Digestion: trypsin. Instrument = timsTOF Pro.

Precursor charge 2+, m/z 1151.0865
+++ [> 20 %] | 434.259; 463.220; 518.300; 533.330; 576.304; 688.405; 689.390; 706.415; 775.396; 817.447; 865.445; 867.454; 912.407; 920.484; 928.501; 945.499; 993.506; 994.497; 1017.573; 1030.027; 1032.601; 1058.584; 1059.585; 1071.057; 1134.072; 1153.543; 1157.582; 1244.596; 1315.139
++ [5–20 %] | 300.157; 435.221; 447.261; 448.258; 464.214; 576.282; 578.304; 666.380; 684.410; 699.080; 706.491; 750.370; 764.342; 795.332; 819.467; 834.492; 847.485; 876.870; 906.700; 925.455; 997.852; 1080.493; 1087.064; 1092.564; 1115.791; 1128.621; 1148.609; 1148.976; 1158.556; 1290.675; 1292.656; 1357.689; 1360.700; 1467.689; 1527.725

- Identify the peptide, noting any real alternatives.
  [+42.0106]-SLGYLLQQLSYQGM[+15.9949]QVSTVK
Confidence in the match: very high, 99%
Other possibilities: -

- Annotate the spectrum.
    300.16 b3
  434.26 y4
  435.22 a4
  447.26 internal-LGYL
  463.22 b4
  518.30 internal-YLLQ
  533.33 y5
  576.30 b5
  689.39 b6
  817.45 b7
  865.45 y8
  945.50 b8
  993.51 y9
  1030.03 y18^2+
  1058.58 b9
  1059.59 b9 iso1
  1092.56 y10-CH4SO
  1290.68 b11-H2O

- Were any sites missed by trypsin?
  Zero.

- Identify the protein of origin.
  Annexin (anxa1a, A0A6P6K928, Carassius auratus), residues 2 to 21.

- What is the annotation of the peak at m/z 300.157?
  That peak, m/z 300.157, is b3: the first 3 residues (SLG), charge 1+.

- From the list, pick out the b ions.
  b3, b4, b5, b6, b7, b8 and b9.